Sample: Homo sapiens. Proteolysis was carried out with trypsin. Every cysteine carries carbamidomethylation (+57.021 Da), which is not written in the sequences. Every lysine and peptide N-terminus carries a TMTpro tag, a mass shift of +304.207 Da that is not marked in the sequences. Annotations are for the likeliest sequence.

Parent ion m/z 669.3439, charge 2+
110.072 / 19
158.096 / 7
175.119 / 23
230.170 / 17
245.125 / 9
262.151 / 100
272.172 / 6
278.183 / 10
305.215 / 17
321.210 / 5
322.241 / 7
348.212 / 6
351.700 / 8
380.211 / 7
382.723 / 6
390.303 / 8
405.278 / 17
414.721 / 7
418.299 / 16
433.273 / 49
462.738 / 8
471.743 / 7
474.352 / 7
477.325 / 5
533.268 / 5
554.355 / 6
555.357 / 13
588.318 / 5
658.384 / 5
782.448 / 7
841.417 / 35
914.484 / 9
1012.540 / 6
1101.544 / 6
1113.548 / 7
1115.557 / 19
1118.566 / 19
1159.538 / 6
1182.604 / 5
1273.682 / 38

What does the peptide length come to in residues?
Number of residues: 10.

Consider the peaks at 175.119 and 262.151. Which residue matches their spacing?
A gap of 87.032 fits serine (S), residue mass 87.032.

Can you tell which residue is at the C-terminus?
R (arginine).

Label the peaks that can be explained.
262.151,y2
433.273,b1
841.417,y9-CH4SO
175.119,y1
405.278,a1
305.215,tag ion
245.125,y2-NH3
1012.540,b8-CH4SO
533.268,y5
658.384,b4

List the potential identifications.
QPGAM[Oxidation]GVDSR [0.99]

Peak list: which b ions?
b1 and b4.

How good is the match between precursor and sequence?
We calculate m/z 669.3438, so the error is +0.2 ppm.

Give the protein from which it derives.
MICAL-like protein 2 (MICALL2, Q8IY33), residues 259 to 268.